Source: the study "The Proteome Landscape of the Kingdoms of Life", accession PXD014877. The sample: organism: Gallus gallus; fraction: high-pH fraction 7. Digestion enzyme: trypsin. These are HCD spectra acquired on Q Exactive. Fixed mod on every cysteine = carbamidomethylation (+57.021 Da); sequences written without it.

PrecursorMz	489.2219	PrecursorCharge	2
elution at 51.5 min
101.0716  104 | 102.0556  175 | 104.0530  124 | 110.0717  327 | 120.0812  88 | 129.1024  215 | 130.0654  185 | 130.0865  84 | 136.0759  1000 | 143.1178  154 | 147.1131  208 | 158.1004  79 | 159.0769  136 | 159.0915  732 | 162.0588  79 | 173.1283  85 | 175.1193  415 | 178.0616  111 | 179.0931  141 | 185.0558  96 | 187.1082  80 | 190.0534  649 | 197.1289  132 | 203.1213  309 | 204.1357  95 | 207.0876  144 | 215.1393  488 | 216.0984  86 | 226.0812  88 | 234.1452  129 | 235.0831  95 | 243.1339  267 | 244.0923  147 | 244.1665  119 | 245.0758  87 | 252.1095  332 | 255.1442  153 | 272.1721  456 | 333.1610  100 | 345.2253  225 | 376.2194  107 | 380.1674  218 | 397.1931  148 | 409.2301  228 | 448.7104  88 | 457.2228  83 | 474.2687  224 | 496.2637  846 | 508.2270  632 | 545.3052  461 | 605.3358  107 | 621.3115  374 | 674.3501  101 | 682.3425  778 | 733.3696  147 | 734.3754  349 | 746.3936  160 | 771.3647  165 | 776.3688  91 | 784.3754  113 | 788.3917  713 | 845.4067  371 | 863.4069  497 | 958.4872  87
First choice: [Acetyl]-M[Oxidation]NEAEGLR
Probability: 0.99
Also possible: none found
Modifications: acetylation on the N-terminus and oxidation on M1 | Formula: C38H64N12O16S | Calculated mass: 976.4284 Da | Precursor error: +0.9 ppm | Bond coverage: 6 of 7 | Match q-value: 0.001 | Protein: Adipocyte plasma membrane-associated protein (APMAP, Q5ZIF1) | Organism: Gallus gallus | Neutral mass: 976.429 Da | Order not shown by the fragments: G6-L7
Assignments: 788.39 [y_7], 190.05 [b_1], 545.31 [y_5], 175.12 [y_1], 345.23 [y_3], 474.27 [y_4], 102.06 [imm(E)], 771.36 [y_7-NH3], 104.05 [imm(M)], 674.35 [y_6], 457.22 [precursor-CH4SO^2+], 162.06 [a_1]